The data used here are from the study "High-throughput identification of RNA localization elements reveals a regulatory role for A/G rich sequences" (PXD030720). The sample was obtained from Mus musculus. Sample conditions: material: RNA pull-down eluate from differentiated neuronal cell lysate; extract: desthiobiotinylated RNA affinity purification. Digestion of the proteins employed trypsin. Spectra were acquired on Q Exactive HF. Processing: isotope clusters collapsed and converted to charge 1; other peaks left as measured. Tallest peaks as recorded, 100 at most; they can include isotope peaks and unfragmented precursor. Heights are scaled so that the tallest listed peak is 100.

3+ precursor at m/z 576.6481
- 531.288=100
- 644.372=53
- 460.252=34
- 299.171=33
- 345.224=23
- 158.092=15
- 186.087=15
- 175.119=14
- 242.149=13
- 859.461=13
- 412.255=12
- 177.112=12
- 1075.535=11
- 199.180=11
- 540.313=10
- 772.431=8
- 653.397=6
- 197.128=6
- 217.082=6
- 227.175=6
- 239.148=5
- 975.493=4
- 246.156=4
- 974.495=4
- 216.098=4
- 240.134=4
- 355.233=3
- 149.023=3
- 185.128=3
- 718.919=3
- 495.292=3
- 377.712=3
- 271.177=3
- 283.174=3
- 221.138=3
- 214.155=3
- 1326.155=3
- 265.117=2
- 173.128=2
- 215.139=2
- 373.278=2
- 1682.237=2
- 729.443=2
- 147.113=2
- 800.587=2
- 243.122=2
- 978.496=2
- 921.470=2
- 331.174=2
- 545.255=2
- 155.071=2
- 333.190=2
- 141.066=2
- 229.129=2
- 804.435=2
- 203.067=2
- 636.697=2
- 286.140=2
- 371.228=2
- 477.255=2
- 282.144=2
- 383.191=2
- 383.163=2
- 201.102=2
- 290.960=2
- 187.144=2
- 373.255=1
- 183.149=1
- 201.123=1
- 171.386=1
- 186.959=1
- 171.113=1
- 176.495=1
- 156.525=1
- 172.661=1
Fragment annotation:
ion	m/z
y1 +R	175.119
y2 +A	246.156
y3 +V	345.224
y4 +D	460.252
y5 +A	531.288
y6 +I	644.372
y7 +Q	772.431
y8 +S	859.461
y9 +D	974.495
y10 +T	1075.535
y13+++ +LQL	477.255
b2 +NA	186.087
b3 +L	299.171
b4 +L	412.255
b5 +Q	540.313
b6 +L	653.397
y2-NH3	229.129
y7-H2O++	377.712
b3-NH3	282.144
a2	158.092
a3	271.177
int(VA)	171.113
int(AL)	185.128
int(LT-CO)	187.144
int(LT-H2O)	197.128
int(LL-CO)	199.180
int(DS)	203.067
int(LQ-CO)	214.155
int(LT)	215.139
int(SQ)	216.098
int(TD)	217.082
int(LL)	227.175
int(LQ)	242.149
int(ADV)	286.140
int(LLQ)	355.233
y9 isotope	975.493
Call: NALLQLTDSQIADVAR
Reliability: 0.99
Mods: none | Calculated mass: 1726.9214 Da | Error: +0.6 ppm | Bond coverage: 14 of 15 | Organism: Mus musculus | Observed mass: 1726.922 Da